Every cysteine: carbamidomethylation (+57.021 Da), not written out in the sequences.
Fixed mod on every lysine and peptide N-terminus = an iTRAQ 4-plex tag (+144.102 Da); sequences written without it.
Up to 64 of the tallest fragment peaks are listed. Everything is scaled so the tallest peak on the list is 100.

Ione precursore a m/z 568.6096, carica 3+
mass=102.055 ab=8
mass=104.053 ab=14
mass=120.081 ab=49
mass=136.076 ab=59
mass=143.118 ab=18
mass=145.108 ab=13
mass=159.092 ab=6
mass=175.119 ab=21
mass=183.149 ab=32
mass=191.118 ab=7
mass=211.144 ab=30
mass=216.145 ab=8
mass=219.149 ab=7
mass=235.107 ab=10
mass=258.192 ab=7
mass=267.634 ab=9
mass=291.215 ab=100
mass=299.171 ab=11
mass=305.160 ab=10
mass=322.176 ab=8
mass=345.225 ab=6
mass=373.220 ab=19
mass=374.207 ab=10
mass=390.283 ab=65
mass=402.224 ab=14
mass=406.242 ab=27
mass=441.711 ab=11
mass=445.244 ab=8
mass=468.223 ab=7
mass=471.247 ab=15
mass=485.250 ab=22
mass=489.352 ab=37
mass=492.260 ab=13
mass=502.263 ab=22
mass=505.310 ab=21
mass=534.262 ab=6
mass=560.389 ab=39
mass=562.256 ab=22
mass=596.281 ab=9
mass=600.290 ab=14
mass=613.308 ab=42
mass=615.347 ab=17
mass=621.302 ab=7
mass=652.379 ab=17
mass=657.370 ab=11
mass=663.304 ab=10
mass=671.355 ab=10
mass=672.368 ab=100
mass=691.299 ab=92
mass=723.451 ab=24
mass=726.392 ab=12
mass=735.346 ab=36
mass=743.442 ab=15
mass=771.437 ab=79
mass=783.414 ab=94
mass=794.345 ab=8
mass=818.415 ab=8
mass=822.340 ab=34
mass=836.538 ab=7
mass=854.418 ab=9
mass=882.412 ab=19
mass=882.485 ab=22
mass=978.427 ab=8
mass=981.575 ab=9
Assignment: AWCEMVGIQYFR (confident)
Mods: only the fixed ones
Molecular formula: C75[13C]3H114N19[15N]O19S2
Precursor error: -0.7 ppm
Cleavages seen: 10 of 11
Precursor neutral mass: 1702.807 Da
Stretches of unproven order: Y10-F11
Ions assigned:
- 783.414: y6
- 691.299: b4
- 136.076: immonium Y
- 120.081: immonium F
- 613.308: y4
- 822.340: b5
- 562.256: b3
- 882.485: y7
- 485.250: y3
- 175.119: y1
- 402.224: b2
- 104.053: immonium M
- 145.108: cleaved tag
- 726.392: y5
- 299.171: int(GIQ)
- 663.304: a4
- 305.160: y2-NH3
- 596.281: y4-NH3
- 978.427: b7
- 794.345: a5
- 102.055: immonium E
- 216.145: b1
- 468.223: y3-NH3
- 159.092: immonium W
- 534.262: a3

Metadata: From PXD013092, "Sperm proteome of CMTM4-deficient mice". The biological source of the sample is Mus musculus. Experimental condition: material: sperm; itraq mix: Cmtm4 knockout and wild type. For digestion, trypsin was used. Measured on Q Exactive.